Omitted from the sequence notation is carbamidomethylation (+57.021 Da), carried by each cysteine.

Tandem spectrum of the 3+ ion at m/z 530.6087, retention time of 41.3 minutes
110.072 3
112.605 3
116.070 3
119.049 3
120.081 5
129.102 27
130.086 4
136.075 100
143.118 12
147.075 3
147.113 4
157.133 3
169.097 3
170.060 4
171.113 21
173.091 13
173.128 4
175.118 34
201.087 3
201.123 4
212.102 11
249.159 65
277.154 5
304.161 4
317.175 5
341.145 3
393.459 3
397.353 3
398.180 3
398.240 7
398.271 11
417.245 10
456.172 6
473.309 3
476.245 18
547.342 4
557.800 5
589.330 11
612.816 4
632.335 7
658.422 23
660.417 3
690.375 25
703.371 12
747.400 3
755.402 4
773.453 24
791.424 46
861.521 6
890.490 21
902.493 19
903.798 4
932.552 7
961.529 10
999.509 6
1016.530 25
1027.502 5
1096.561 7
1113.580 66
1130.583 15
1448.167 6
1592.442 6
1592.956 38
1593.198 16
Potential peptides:
#1 YIAEPNEDKLLER (99%)
PTMs: none; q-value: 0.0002; Neutral mass: 1588.804 Da; Residues whose order the peaks leave open: Y1-I2, A3-E4, K9-L10
Ion assignments: 136.08 imm. Y, 1113.58 y_9, 249.16 a_2, 175.12 y_1, 1016.53 y_8, 773.45 y_6, 658.42 y_5, 902.49 y_7, 173.09 internal AE-CO, 212.10 internal PN, 417.25 y_3, 1096.56 y_9-NH3, 456.17 internal PNED, 999.51 y_8-NH3, 277.15 b_2, 304.16 y_2, 612.82 y_10-H2O++, 341.15 internal EPN, 201.09 internal AE
Probable co-eluting peptide: VAVTTLVSDR (2+), giving 171.11 b_2, 476.25 y_4, 589.33 y_5, 690.38 y_6, 791.42 y_7, 890.49 y_8, 961.53 y_9

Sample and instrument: This sample is of Schistosoma mansoni origin. Dissected worm fragments were sonicated, denatured with RapiGest, reduced, alkylated and trypsin-digested; 700 ng of peptides per run were separated over a 90 min gradient on a Q Exactive HF in positive mode with Top16 DDA. Experimental condition: material: esophageal fragment of adult worm; time: adult, 45 days after mouse infection. enzyme=trypsin. The spectra were recorded on Q Exactive HF.